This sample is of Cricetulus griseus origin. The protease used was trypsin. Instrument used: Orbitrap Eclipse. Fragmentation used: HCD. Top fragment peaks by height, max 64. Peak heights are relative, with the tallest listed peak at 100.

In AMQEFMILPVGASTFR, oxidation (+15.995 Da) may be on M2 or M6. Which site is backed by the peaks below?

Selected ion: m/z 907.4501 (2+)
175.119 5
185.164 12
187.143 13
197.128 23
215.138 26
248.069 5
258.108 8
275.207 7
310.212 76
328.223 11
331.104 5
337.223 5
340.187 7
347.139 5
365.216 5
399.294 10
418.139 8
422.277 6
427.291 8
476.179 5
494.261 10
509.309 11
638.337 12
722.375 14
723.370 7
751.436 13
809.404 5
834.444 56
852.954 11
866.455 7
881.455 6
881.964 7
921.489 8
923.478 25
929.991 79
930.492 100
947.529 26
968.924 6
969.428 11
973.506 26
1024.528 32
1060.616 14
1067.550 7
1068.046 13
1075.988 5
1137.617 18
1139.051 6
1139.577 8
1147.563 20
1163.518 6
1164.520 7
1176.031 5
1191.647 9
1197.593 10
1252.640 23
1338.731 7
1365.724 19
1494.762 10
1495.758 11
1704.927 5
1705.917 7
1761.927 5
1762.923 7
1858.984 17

So it is M2: AM[+15.9949]QEFMILPVGASTFR. Judged by b3 at 347.139, y11 at 1191.647 and y12 at 1338.731, the fit is to M2 and not to M6.

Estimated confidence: 0.99
Marked peaks:
mz,ion
175.119,y1
310.212,int(LPV)
347.139,b3
476.179,b4
834.444,y8
930.492,y9-NH3
947.529,y9
1060.616,y10
1191.647,y11
1338.731,y12